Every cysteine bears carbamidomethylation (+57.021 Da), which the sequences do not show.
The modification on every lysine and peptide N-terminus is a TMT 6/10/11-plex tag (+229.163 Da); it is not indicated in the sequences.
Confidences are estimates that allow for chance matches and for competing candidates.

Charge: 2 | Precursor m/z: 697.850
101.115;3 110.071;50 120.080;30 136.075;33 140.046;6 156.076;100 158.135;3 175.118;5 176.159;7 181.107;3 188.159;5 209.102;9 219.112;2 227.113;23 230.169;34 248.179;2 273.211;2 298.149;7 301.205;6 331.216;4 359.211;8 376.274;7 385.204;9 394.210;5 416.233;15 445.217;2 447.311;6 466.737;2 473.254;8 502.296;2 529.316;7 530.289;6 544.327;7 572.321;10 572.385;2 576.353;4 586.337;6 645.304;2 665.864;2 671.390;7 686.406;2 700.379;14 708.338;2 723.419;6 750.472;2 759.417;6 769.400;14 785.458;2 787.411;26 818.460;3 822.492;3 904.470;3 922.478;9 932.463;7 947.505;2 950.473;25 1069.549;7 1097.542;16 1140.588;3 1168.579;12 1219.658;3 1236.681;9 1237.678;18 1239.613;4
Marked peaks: y1 +H 156.08 | y2 +A 227.11 | y3 +A 298.15 | y4 +F 445.22 | b1 +A 301.21 | b2 +D 416.23 | b3 +L 529.32 | b4 +G 586.34 | b5 +N 700.38 | b6 +S 787.41 | b7 +Y 950.47 | b8 +F 1097.54 | b9 +A 1168.58 | b10 +A 1239.61 | y2-H2O 209.10 | b6-H2O 769.40 | b7-H2O 932.46 | a1 273.21 | a6 759.42 | a7 922.48 | a8 1069.55 | a9 1140.59 | int. FA 219.11 | imm H 110.07 | imm F 120.08 | imm Y 136.08 | whole tag 230.17
Proposed sequence: ADLGNSYFAAH 0.99
PTMs: only the fixed ones
Molecular formula: C60[13C]4H92N15[15N]O19
Share of listed intensity explained: 73%
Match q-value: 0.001
Protein match: Dolichyl-diphosphooligosaccharide--protein glycosyltransferase subunit 2 (NEMVEDRAFT_v1g245416, A7SI16)
Position in protein: 336-346
Termini: one end was not made by the enzyme

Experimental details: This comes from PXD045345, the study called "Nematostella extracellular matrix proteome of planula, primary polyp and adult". The biological source of the sample is Nematostella vectensis. The sample: material: decellularized mesoglea (extracellular matrix). The sample was digested using trypsin. MS instrument: Q Exactive.